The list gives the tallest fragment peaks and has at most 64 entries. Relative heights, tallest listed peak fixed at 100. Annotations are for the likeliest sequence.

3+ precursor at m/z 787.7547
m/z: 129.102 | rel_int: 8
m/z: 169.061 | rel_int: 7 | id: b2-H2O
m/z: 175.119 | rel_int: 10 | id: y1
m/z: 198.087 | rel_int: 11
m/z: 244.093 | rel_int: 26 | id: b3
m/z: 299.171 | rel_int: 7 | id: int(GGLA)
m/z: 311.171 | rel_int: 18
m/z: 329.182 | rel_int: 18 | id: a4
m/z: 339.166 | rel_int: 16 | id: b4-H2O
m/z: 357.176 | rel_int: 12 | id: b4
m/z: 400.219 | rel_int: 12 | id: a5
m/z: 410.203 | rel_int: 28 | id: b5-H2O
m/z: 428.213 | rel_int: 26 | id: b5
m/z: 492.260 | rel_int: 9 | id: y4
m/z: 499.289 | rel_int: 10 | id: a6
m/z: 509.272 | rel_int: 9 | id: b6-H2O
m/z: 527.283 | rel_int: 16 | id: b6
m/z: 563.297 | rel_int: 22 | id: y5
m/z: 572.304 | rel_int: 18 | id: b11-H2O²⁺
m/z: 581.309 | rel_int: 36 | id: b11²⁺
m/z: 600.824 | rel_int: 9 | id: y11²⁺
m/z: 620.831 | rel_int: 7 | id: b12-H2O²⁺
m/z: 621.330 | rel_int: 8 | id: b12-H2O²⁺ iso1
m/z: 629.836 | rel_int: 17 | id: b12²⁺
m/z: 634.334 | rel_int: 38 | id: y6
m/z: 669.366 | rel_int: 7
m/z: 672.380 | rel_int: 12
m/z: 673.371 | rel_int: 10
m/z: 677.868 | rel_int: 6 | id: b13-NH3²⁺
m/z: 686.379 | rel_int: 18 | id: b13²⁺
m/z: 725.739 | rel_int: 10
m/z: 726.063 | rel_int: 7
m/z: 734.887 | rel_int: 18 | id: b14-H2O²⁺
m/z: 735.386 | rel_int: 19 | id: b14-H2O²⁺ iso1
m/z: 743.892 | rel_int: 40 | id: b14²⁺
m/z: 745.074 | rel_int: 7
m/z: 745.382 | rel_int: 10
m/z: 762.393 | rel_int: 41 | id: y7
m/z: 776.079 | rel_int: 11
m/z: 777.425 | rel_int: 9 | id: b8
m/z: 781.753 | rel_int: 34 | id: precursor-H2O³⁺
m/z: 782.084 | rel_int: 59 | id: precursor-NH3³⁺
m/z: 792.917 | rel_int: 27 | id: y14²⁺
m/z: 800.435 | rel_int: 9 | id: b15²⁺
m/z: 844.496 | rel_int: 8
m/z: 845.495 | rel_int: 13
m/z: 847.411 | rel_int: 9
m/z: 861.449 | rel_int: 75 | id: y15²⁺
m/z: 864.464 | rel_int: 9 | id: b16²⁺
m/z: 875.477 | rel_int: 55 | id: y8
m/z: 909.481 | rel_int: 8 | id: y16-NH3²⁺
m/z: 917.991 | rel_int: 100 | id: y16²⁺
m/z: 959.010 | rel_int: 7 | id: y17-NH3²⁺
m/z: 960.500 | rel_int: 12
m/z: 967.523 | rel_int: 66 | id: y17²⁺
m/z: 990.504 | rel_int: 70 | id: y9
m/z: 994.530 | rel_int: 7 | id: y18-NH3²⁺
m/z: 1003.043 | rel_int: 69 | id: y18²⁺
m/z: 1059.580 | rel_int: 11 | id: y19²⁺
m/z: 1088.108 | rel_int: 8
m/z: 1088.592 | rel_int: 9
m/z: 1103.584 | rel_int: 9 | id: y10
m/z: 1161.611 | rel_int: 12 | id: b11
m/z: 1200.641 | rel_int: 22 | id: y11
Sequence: EGGLAVIHRNNPIDIQAAMVSR
Probability correct: 99%
Could also be: none
Mods: none
Chemical formula: C100H169N33O31S
Precursor mass error: +1.7 ppm
Cleavages seen: 15 of 21
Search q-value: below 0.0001
Protein match: Inosine-5'-monophosphate dehydrogenase (guaB, B2UQ38)
Species: Akkermansia muciniphila
Precursor neutral mass: 2360.242 Da
Residues whose order the peaks leave open: E1-G3, R9-N11, M19-S21

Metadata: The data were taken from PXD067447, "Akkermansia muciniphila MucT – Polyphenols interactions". The sample is from Akkermansia muciniphila ATCC BAA-835. Recorded for this sample: strain: MucT (ATCC BAA-835); material: cells; medium: basal medium; treatment: vehicle control; time: 21 h. The peptides result from digestion with trypsin. The instrument was Orbitrap Exploris 480, and the fragmentation method was HCD.